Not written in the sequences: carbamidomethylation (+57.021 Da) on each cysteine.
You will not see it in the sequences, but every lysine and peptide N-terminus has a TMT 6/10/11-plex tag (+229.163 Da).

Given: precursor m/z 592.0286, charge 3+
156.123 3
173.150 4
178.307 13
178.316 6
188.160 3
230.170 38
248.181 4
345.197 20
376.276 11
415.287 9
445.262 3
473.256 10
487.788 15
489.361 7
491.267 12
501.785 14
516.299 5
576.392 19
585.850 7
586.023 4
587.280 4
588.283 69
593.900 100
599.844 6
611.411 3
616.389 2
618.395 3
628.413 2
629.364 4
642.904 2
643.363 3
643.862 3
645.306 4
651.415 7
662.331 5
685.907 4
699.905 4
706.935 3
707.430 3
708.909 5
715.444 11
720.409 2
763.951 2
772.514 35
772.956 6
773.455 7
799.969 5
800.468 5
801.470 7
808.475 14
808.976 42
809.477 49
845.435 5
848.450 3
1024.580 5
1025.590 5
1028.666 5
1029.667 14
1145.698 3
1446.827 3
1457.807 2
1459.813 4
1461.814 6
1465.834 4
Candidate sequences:
  DQN(deam)GKPVSLK - 0.99
Monoisotopic mass: 1773.0605 Da | Precursor error: +2.0 ppm | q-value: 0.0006 | Precursor neutral mass: 1773.064 Da
Ions assigned:
m/z 593.900: y7++
m/z 588.283: b3
m/z 230.170: tag ion
m/z 772.514: y5
m/z 345.197: b1
m/z 576.392: y3
m/z 501.785: b5++
m/z 376.276: y1
m/z 715.444: y9++
m/z 473.256: b2
m/z 415.287: internal-GK
m/z 489.361: y2
m/z 651.415: y8++
m/z 599.844: b7++
m/z 586.023: parent-H2O+++
m/z 645.306: b4
m/z 699.905: b9++
m/z 611.411: internal-GKPV
m/z 643.862: b8++ iso1
m/z 707.430: y9-NH3++ iso1
m/z 445.262: a2
m/z 706.935: y9-NH3++
m/z 643.363: b8++
m/z 642.904: y8-NH3++

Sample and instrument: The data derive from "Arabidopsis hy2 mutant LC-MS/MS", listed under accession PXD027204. Taxon: Arabidopsis thaliana. Conditions of this sample: strain: Col-4; material: seedlings; genotype: wild type; medium: half-strength Murashige and Skoog, 1% sucrose, agar; fraction: 5. Digestion protease: trypsin. Peptides were fragmented with HCD and the spectra were recorded on Orbitrap Fusion Lumos.